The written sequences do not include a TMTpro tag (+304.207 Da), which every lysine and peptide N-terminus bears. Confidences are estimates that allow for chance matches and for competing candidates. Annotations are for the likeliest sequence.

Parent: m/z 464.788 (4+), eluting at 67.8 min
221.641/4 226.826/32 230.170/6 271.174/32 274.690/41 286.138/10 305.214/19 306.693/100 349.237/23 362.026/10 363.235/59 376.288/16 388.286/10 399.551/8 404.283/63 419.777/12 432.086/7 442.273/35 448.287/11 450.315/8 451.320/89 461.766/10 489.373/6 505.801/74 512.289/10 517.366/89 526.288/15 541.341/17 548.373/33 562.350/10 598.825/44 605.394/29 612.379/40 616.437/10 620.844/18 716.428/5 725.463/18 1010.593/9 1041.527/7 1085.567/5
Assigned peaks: y1 = 451.320, y2 = 548.373, y2^2 = 274.690, y3 = 605.394, b1 = 442.273, b1^2 = 221.641, b2 = 541.341, b2^2 = 271.174, b3 = 612.379, b3^2 = 306.693, b4 = 725.463, b4^2 = 363.235, b5^2 = 419.777, b6^2 = 448.287, b7 = 1010.593, b7^2 = 505.801, y4-NH3 = 716.428, int. LGD = 286.138, cleaved tag = 305.214
Sequence: HVAILGDLQGPK
Match confidence: high, 99%
Mods: only the fixed ones | Elemental formula: C72[13C]14H144N18[15N]4O22 | Theoretical neutral mass: 1855.1177 Da | Cleavages seen: 10 of 11 | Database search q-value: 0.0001 | Measured neutral mass: 1855.123 Da | Residues whose order the peaks leave open: L8-Q9

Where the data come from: The proteins were cleaved with trypsin. The instrument was Orbitrap Fusion Lumos.